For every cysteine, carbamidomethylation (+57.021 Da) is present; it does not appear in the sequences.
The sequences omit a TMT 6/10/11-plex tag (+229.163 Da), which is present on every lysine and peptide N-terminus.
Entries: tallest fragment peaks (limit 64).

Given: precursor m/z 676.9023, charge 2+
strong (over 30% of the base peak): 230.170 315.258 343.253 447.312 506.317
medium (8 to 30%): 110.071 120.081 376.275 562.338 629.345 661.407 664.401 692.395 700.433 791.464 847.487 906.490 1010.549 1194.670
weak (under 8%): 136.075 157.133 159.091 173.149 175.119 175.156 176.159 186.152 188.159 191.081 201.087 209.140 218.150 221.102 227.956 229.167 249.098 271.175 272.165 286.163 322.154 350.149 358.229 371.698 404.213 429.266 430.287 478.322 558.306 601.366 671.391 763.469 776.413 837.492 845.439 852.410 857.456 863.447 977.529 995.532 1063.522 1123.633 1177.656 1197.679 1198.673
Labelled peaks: 136.075 is Y immonium | 159.091 is W immonium | 230.170 is whole tag | 315.258 is a1 | 322.154 is internal YW-CO | 343.253 is b1 | 350.149 is internal YW | 376.275 is y1 | 430.287 is y2-NH3 | 447.312 is y2 | 478.322 is a2 | 506.317 is b2 | 562.338 is y3 | 661.407 is y4 | 664.401 is a3 | 692.395 is b3 | 763.469 is a4 | 791.464 is b4 | 847.487 is y5 | 906.490 is b5 | 977.529 is b6 | 1010.549 is y6
Best hit: IYWVDAK - 0.99
Mods: only the fixed ones
Chemical formula: C60[13C]8H103N11[15N]2O15
Error: -0.4 ppm
Explained intensity: 69%
Bonds covered: 6 of 6
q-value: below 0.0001
Neutral mass: 1351.790 Da
Stretches of unproven order: none

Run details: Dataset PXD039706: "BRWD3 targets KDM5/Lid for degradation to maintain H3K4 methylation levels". Organism of origin: Drosophila melanogaster. Conditions of this sample: material: embryos; time: 18-24 h after egg laying; extract: anti-HA immunoprecipitation; mixed conditions: BRWD3-HA IP and Oregon-R control IP, 3 replicates each. The protein sample was treated with trypsin for digestion. Instrument and fragmentation method: Orbitrap Fusion, HCD.